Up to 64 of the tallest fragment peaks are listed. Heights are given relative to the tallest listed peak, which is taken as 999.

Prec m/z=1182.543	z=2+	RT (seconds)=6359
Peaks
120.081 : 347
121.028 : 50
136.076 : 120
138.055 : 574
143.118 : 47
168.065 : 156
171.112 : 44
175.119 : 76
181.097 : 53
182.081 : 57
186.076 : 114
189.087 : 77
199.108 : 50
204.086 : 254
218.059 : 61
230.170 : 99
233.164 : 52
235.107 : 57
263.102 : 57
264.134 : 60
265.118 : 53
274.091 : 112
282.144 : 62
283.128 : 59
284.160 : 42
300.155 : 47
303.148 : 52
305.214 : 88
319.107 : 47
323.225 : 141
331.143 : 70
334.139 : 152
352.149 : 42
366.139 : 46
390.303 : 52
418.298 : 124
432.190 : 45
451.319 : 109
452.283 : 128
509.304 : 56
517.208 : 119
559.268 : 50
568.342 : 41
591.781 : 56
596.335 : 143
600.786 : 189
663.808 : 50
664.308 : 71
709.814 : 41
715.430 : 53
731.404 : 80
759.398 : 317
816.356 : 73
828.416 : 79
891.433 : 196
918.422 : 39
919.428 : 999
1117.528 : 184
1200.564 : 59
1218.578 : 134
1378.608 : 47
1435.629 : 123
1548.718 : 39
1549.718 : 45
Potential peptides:
  [+304.2071]-FGSYC[+57.0215]PTTC[+57.0215]GIADFLSTY (prob. 99%)
Chemical formula: C100[13C]7H155N21[15N]2O33S2
Backbone bonds with an ion: 12 of 17
Protein: Fibrinogen gamma chain (FGG, P02679)
Location: 41-58
Species: Homo sapiens
Neutral mass: 2363.071 Da
Cleavage: one end was not made by the enzyme
Fragment annotation: b5 919.43, imm. F 120.08, b4 759.40, a5 891.43, b7 1117.53, int(ADF) 334.14, b3 596.34, b8 1218.58, b1 452.28, b10 1435.63, imm. Y 136.08, int(PTTC[+57.0215]G) 517.21, tag ion 305.21, a4 731.40, int(ST) 189.09, int(C[+57.0215]GI) 331.14, int(PTT-H2O) 282.14, int(C[+57.0215]G) 218.06, b8-H2O 1200.56, y2 283.13, y1 182.08, int(DF) 263.10, int(DF-CO) 235.11, b2 509.30, int(PT-H2O) 181.10, y2-H2O 265.12, int(PT) 199.11, int(TC[+57.0215]G) 319.11, int(GI-CO) 143.12, int(PTT) 300.16, b9 1378.61, b11 isotope 1549.72, int(TC[+57.0215]GI) 432.19, int(GI) 171.11, y3-H2O 352.15, a3 568.34, b11 1548.72

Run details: Organism: Homo sapiens. Peptides were generated by digestion with trypsin. For these measurements the instrument was Orbitrap Exploris 480 and fragmentation was done by HCD.